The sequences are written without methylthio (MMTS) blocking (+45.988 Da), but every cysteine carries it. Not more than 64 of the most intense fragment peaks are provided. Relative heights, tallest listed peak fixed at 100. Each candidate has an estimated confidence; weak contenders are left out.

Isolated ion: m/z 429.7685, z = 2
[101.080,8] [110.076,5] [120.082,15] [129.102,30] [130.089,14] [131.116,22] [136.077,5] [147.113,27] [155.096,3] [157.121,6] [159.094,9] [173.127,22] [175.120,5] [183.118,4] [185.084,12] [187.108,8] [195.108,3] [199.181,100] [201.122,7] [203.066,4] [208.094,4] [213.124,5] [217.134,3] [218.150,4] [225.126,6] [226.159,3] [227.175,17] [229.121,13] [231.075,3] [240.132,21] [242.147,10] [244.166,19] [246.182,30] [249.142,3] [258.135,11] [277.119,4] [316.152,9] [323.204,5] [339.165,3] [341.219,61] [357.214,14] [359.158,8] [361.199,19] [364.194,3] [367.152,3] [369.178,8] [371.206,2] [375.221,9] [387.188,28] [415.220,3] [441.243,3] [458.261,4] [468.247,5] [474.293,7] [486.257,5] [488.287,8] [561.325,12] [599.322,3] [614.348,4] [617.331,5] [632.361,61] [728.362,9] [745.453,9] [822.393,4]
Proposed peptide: LIASVEVK
Estimated probability: 99%
Formula: C39H71N9O12; Monoisotopic mass: 857.5222 Da; Mass error: +0.3 ppm; Share of listed intensity explained: 48%; Cleavages seen: 7 of 7; Measured neutral mass: 857.522 Da; Order not shown by the fragments: none
Marked peaks:
mz,ion
147.113,y1
246.182,y2
375.221,y3
474.293,y4
561.325,y5
632.361,y6
745.453,y7
227.175,b2
129.102,y1-H2O
130.089,y1-NH3
357.214,y3-H2O
614.348,y6-H2O
199.181,a2
316.152,int SVE
387.188,int ASVE
415.220,int SVEV

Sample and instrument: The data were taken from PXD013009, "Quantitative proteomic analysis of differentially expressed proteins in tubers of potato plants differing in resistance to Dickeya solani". The sample derives from Solanum tuberosum. Sample conditions: material: tuber tissue. Digested with trypsin. The instrument used was Q Exactive.